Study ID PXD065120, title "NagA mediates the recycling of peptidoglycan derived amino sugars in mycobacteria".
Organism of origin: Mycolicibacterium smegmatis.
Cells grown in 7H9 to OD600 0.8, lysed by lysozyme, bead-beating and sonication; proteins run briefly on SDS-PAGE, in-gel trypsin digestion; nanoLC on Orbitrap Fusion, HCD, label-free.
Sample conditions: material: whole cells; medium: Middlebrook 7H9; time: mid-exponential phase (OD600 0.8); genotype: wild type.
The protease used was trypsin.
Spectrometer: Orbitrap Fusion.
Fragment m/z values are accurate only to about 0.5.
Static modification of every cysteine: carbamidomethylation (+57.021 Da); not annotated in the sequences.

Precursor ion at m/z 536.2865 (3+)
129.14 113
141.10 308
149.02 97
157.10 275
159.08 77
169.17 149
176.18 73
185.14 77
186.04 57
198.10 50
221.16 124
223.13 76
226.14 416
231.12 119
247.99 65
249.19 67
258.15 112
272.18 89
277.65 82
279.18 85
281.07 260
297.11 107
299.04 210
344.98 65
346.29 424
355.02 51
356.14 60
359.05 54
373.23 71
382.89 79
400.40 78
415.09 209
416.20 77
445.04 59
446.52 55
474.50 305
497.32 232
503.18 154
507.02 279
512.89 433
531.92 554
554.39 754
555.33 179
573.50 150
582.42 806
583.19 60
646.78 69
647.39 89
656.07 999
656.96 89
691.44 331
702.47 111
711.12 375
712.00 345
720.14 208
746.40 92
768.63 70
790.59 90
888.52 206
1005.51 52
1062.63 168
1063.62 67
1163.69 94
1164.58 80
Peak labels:
| m/z | ion |
|---|---|
| 141.10 | a2 |
| 157.10 | y1-H2O |
| 169.17 | b2 |
| 249.19 | y4(2+) |
| 272.18 | y2 |
| 277.65 | y5(2+) |
| 279.18 | b3-H2O |
| 297.11 | b3 |
| 346.29 | y6(2+) |
| 355.02 | y11(3+) |
| 446.52 | y8(2+) |
| 474.50 | y9(2+) or y14-H2O(3+) |
| 497.32 | y4 |
| 503.18 | y10(2+) |
| 512.89 | y15(3+) |
| 531.92 | y11(2+) |
| 554.39 | y5 |
| 555.33 | y5+i |
| 573.50 | y12-H2O(2+) |
| 582.42 | y12(2+) |
| 656.07 | y13(2+) |
| 691.44 | y6 |
| 720.14 | y14(2+) |
| 768.63 | y15(2+) |
| 790.59 | y7 |
| 1005.51 | y10 |
| 1062.63 | y11 |
| 1063.62 | y11+i |
| 1163.69 | y12 |
| 1164.58 | y12+i |
First choice: APQFTGGGTVHGPKPR
Chance of being right: 99%
Alternatives: n/a
Modifications: none | Monoisotopic mass: 1605.8376 Da | Error: +0.1 ppm | Bonds covered: 12 of 15 | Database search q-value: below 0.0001 | Source protein: Large ribosomal subunit protein uL4 (rplD, A0QSD2) | Residues: 81-96 | Taxon: Mycolicibacterium smegmatis